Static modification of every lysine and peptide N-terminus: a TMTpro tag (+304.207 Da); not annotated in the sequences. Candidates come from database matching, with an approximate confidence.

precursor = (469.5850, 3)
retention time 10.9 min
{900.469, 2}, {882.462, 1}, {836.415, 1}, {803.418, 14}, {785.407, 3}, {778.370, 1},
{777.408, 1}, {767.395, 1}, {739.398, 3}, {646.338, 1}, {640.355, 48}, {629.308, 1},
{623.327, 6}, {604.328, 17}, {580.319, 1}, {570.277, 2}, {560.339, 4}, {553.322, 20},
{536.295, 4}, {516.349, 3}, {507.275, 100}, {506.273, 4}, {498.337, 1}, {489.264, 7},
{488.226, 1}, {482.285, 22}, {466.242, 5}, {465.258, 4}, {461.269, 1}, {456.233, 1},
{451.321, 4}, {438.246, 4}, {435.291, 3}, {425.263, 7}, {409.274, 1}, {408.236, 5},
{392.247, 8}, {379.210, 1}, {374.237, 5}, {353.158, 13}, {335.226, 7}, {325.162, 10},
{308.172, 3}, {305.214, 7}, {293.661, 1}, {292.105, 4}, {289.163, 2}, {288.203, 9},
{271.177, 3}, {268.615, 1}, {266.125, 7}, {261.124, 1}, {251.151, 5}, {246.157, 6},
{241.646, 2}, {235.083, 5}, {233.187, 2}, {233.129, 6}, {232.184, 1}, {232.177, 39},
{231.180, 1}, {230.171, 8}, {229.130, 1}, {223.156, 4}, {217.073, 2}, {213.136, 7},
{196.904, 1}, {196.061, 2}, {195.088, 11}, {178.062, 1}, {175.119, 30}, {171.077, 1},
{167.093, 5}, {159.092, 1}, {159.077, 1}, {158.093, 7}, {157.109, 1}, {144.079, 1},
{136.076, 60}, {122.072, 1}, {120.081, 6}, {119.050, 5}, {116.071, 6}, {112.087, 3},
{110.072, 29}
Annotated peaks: y1 175.12, y2 288.20, y3 425.26, y3++ 213.14, y4 482.29, y4++ 241.65, y5 553.32, y6 640.36, y7 803.42, y8 900.47, b1 392.25, b2 507.28, b3 604.33, b4 767.40, y1-H2O 157.11, y1-NH3 158.09, y2-NH3 271.18, y3-NH3 408.24, y4-NH3 465.26, y5-NH3 536.30, y6-NH3 623.33, y7-H2O 785.41, y8-H2O 882.46, b2-H2O 489.26, b5-H2O 836.42, a4 739.40, int SA 159.08, int GH-CO 167.09, int GH 195.09, int HL-CO 223.16, int PY-CO 233.13, int HL 251.15, int PY 261.12, int AGH 266.13, int GHL 308.17, int SAGH 353.16, int AGHL 379.21, H immonium 110.07, R-NH3 immonium 112.09, Y immonium 136.08, whole tag 305.21
Assignment: SDPYSAGHLR
Estimated confidence: 99%
Could also be: none in contention
Organism: Mus musculus; Measured neutral mass: 1405.733 Da

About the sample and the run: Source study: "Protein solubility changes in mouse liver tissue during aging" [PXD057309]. The biological material was derived from Mus musculus. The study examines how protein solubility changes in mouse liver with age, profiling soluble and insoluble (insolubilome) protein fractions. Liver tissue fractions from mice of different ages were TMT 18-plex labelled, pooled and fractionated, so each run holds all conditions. Experimental condition: run type: fraction series; material: liver; fraction: 22. Protein digestion was performed with trypsin. The spectra come from Orbitrap Exploris 480, and fragmentation was by HCD.